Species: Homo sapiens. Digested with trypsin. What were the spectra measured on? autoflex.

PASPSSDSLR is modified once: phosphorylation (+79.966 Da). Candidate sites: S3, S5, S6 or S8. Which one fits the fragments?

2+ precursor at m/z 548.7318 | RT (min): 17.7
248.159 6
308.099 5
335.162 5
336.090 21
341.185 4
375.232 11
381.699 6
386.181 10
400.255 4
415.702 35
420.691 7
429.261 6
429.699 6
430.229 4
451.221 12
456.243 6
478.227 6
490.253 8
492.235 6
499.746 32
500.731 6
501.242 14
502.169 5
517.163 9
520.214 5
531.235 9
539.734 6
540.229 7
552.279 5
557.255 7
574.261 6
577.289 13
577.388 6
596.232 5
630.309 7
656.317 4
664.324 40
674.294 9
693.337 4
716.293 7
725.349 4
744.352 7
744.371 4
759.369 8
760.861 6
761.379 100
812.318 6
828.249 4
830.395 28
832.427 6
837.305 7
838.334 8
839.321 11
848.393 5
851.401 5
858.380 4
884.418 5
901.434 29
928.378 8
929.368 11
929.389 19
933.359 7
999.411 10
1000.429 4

Take b3 at 336.090, y6 at 664.324 and y7 at 761.379: this evidence fits S3 and not S5. ion(s): b3 at 336.090, y6 at 664.324 and y7 at 761.379 | fits: S3 | does not fit: S6. Fits S3, not S8: b3 at 336.090, y6 at 664.324 and y7 at 761.379. It is on S3, making the peptide PAS(+79.97)PSSDSLR.

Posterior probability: 99%
Explained peaks:
y7	761.38
y6	664.32
y8-H3PO4 2+	415.70
precursor-H3PO4 2+	499.75
y9-H3PO4	901.43
y8-H3PO4	830.40
b3	336.09
y5	577.29
y9-H3PO4 2+	451.22
y3	375.23
y9	999.41
y4	490.25
y8	928.38
y7-NH3	744.35
precursor-NH3 2+	540.23
precursor-H2O 2+	539.73
a3	308.10
b5-H2O	502.17